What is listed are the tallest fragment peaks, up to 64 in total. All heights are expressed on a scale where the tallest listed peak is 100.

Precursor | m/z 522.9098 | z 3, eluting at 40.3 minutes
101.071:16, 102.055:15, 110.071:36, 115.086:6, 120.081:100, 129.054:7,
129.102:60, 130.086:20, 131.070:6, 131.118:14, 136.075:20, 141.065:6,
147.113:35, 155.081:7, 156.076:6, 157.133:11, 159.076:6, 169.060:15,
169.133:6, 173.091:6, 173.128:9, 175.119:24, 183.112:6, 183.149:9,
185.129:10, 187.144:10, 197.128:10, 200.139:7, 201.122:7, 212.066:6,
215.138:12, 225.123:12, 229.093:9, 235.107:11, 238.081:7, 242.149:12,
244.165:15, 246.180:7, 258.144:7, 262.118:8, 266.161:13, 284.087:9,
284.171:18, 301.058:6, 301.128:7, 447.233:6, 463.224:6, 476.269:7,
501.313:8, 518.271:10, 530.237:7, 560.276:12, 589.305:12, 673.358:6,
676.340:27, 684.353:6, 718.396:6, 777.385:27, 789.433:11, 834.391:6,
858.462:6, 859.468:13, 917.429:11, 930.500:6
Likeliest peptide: EGDFNNLTSAAYHK (prob. 99%)
Share of listed intensity explained: 59%; Bonds covered: 7 of 13; Protein: Periodic tryptophan protein 2 homolog (Pwp2, Q8BU03); Species: Mus musculus; Precursor neutral mass: 1565.708 Da; Order not shown by the fragments: E1-L7
Peak annotations:
120.08 → imm. F
129.10 → y1-H2O
110.07 → imm. H
147.11 → y1
676.34 → y6
777.39 → y7
130.09 → y1-NH3
136.08 → imm. Y
284.17 → y2
102.06 → a1
169.06 → b2-H2O
266.16 → y2-H2O
215.14 → int. LT
589.31 → y5
235.11 → int. AY
187.14 → int. LT-CO
197.13 → int. LT-H2O
518.27 → y4
229.09 → int. NN
284.09 → b3-H2O
262.12 → int. FN
301.13 → int. YH
447.23 → y3
159.08 → a2

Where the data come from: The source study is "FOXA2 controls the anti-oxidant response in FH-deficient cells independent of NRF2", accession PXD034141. Organism(s): Mus musculus. Sample conditions: strain: Fh1fl/fl cell line; material: cells; genotype: wild type (Fh1 floxed); time: 48 hours culture; extract: RIME immunoprecipitation, on-bead tryptic digest. Protease used: trypsin. The peptide ions were fragmented by HCD; the mass spectrometer was Q Exactive HF.